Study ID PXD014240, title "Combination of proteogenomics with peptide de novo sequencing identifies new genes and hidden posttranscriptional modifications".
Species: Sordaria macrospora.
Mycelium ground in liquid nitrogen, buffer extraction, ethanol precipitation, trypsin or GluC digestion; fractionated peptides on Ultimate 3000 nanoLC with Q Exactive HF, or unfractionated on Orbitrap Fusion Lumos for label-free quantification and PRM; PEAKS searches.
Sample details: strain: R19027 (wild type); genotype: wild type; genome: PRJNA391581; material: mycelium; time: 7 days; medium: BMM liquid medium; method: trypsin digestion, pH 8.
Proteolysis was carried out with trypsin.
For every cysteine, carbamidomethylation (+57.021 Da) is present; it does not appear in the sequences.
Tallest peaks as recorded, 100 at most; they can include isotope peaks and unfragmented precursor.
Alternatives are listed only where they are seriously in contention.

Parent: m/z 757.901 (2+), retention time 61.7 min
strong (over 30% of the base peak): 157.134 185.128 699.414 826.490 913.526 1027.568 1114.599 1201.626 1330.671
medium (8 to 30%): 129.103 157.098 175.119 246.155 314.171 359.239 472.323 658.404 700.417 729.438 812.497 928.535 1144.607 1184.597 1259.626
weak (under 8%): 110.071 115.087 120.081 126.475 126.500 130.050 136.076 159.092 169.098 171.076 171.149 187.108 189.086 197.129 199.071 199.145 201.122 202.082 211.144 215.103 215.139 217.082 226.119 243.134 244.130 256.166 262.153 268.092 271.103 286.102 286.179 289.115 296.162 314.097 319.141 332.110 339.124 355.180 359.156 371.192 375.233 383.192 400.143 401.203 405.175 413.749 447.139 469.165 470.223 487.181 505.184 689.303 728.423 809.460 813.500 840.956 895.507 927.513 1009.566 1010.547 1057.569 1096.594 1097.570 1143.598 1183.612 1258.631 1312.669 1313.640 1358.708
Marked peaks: 175.119 (y_1), 246.155 (y_2), 359.239 (y_3), 472.323 (y_4), 658.404 (y_5), 729.438 (y_6), 826.490 (y_7), 413.749 (y_7²⁺), 913.526 (y_8), 1027.568 (y_9), 1114.599 (y_10), 1201.626 (y_11), 1330.671 (y_12), 185.128 (b_2), 314.171 (b_3), 401.203 (b_4), 689.303 (b_7), 809.460 (y_7-NH3), 895.507 (y_8-H2O), 1009.566 (y_9-H2O), 1010.547 (y_9-NH3), 1096.594 (y_10-H2O), 1097.570 (y_10-NH3), 1183.612 (y_11-H2O), 1184.597 (y_11-NH3), 1312.669 (y_12-H2O), 1313.640 (y_12-NH3), 296.162 (b_3-H2O), 383.192 (b_4-H2O), 470.223 (b_5-H2O), 157.134 (a_2), 286.179 (a_3), 169.098 (int. PA), 189.086 (int. ES-CO), 199.071 (int. ES-H2O), 202.082 (int. SN), 215.139 (int. LE-CO), 217.082 (int. ES), 243.134 (int. LE), 271.103 (int. SSN-H2O), 289.115 (int. SSN), 159.092 (immonium W)
Match: ALESSNSPAWLLAR (very strong, 99%)
Modified residues: none
Elemental formula: C67H107N19O21
Bond coverage: 12 of 13
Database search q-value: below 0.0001
Species: Sordaria macrospora
Residues the ladder does not order: A1-L2